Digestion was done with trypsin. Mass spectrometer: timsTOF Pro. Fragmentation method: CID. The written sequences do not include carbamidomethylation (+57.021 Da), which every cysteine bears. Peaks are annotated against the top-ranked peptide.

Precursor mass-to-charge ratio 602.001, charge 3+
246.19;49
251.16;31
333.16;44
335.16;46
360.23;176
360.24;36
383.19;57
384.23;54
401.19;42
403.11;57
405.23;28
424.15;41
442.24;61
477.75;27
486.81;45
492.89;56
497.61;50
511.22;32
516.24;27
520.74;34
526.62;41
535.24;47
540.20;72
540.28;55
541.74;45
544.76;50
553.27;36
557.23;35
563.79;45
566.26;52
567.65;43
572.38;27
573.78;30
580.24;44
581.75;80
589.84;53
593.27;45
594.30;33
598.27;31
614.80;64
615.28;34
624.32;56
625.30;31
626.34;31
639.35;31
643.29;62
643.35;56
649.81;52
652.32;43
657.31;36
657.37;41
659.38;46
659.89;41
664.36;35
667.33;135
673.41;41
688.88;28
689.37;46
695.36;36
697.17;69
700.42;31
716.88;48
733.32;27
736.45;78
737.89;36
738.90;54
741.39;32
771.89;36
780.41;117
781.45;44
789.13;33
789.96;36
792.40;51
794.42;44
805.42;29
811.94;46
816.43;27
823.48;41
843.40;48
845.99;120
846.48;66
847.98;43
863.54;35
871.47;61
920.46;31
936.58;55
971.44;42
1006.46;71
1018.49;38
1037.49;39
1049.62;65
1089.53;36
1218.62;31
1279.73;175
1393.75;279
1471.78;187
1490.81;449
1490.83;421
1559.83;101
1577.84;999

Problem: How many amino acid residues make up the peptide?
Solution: 16 residues in total.

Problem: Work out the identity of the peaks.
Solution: y2 +VK at 246.19; y3 +N at 360.23; y5 +VI at 572.38; y7 +KY at 863.54; y9 +DA at 1049.62; y10^2 +E at 589.84; y11 +T at 1279.73; y12 +N at 1393.75; y13 +P at 1490.81; y14 +S at 1577.84; y14-H2O at 1559.83; y14-H2O^2 at 780.41; internal-PNTED at 557.23

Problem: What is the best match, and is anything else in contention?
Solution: IISPNTEDAKYVINVK
Confidence in the match: very strong, 99%

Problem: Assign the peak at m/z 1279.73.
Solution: The ion y11 gives the peak at m/z 1279.73; it corresponds to the last 11 residues (TEDAKYVINVK), charge 1+.

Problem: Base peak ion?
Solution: It is y14 at m/z 1577.84: the last 14 residues (SPNTEDAKYVINVK), charge 1+.